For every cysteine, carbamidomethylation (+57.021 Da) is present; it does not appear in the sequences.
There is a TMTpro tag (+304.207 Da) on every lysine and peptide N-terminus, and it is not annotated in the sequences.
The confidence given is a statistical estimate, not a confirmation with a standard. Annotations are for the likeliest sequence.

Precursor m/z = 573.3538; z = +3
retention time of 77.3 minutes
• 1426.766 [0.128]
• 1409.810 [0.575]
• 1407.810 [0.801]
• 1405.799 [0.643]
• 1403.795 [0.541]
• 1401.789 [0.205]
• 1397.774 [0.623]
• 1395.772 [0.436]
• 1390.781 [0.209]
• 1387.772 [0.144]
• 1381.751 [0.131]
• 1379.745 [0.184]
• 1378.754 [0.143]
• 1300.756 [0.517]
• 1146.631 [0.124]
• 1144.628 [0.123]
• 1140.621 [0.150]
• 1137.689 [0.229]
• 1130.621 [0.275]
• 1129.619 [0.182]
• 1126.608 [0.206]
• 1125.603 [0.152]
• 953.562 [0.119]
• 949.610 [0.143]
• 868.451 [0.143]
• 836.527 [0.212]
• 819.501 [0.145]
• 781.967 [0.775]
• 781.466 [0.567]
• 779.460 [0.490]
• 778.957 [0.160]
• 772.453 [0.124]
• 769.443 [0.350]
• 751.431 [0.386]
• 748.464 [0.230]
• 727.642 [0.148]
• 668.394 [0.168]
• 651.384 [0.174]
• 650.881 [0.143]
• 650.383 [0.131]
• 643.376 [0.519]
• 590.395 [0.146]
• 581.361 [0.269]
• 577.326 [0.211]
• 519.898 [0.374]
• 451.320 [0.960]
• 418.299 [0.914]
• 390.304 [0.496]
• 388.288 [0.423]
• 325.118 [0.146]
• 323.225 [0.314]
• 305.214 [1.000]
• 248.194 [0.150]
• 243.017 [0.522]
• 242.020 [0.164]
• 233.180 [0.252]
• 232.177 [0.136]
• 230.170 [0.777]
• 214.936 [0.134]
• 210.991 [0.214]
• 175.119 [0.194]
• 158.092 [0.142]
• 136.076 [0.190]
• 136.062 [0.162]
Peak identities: 136.076: Imm-Y | 305.214: whole tag | 390.304: a1 | 418.299: b1 | 451.320: y1 | 581.361: b2 | 590.395: y2-NH3 | 650.383: b3-H2O | 650.881: y9++ | 651.384: y9++ 13C | 668.394: b3 | 748.464: y4-NH3 | 751.431: b4-H2O | 769.443: b4 | 819.501: y5-NH3 | 836.527: y5 | 949.610: y6 | 953.562: b6 | 1137.689: y8 | 1300.756: y9
What it could be:
1. IYSTLAGTRK [0.99]
PTMs: only the fixed ones | Molecular formula: C65[13C]14H134N16[15N]4O21 | Explained intensity: 34% | Cleavages seen: 7 of 9 | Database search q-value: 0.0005 | Organism: Mus musculus | Neutral mass: 1717.040 Da | Residues whose order the peaks leave open: G7-R9

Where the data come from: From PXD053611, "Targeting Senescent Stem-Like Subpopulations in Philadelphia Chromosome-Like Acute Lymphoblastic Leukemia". The sample is from Mus musculus. Conditions of this sample: run type: fraction series; material: leukemia cells from xenograft; health: CRLF2-rearranged Ph-like B-cell acute lymphoblastic leukemia; treatment: ruxolitinib in vivo; extract: TiO2 phosphopeptide enrichment; mixed channels: ruxolitinib 0, 3, 7, 28, 56 days in two xenograft models; fraction: 15. Cleavage enzyme: trypsin. Fragmentation was carried out by HCD, with Q Exactive HF as the instrument.